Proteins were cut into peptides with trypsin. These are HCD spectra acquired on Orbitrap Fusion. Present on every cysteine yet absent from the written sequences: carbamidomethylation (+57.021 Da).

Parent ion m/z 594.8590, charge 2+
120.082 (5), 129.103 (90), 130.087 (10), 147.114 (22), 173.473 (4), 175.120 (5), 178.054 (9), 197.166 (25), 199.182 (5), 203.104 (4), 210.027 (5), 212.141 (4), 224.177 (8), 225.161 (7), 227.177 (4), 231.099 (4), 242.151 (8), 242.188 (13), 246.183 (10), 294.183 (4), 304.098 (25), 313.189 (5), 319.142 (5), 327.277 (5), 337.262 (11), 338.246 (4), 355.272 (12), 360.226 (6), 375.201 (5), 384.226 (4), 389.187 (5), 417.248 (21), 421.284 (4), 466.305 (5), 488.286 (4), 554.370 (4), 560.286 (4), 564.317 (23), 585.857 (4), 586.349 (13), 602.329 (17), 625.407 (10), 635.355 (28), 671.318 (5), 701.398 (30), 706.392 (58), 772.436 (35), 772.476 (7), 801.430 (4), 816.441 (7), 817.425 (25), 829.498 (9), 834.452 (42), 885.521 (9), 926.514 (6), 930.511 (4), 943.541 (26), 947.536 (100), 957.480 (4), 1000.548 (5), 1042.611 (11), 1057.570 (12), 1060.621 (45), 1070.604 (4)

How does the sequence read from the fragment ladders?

A neutral mass of 1187.703 Da follows from the precursor at m/z 594.8590 with charge 2+.

y series (read from the C-terminus; start 19.018, water plus a proton):
y1 147.114: +128.096 = K
y2 246.183: +99.069 = V
y3 360.226: +114.043 = N
y4 417.248: +57.022 = G
y5 564.317: +147.069 = F
y6 635.355: +71.038 = A
y7 706.392: +71.037 = A
y8 834.452: +128.060 = Q
y9 947.536: +113.084 = L/I
y10 1060.621: +113.085 = L/I
What remains between the final y ion and the whole peptide (MH+)? 128.09 = K

Series: b; read from: N-terminus; start: a proton (1.007):
b2 242.188: +241.181 = possibly K + L/I (order not shown)
b3 355.272: +113.084 = L/I
b5 554.370: +199.098 = possibly A + Q (order not shown)
b6 625.407: +71.037 = A
b7 772.476: +147.069 = F
b8 829.498: +57.022 = G
b9 943.541: +114.043 = N
b10 1042.611: +99.070 = V
From the last b ion to the whole peptide (MH+ - H2O): 128.09 = K

Peptide match KLLQAAFGNVK; calc. mass 1187.703 Da. The masses do not tell L from I, so that choice is not read from the ladders.

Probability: 99%
Matched peaks: 120.08 imm(F); 129.10 y1-H2O; 130.09 y1-NH3; 147.11 y1; 199.18 int. LL-CO; 224.18 b2-H2O; 225.16 b2-NH3; 227.18 int. LL; 242.15 int. LQ; 242.19 b2; 246.18 y2; 313.19 int. LQA; 319.14 int. FGN; 327.28 a3; 337.26 b3-H2O; 338.25 b3-NH3; 355.27 b3; 360.23 y3; 384.23 int. LQAA; 417.25 y4; 466.31 b4-NH3; 554.37 b5; 564.32 y5; 585.86 prec-H2O^2+; 586.35 prec-NH3^2+; 625.41 b6; 635.36 y6; 706.39 y7; 772.48 b7; 817.43 y8-NH3; 829.50 b8; 834.45 y8; 926.51 b9-NH3; 930.51 y9-NH3; 943.54 b9; 947.54 y9; 1042.61 b10; 1060.62 y10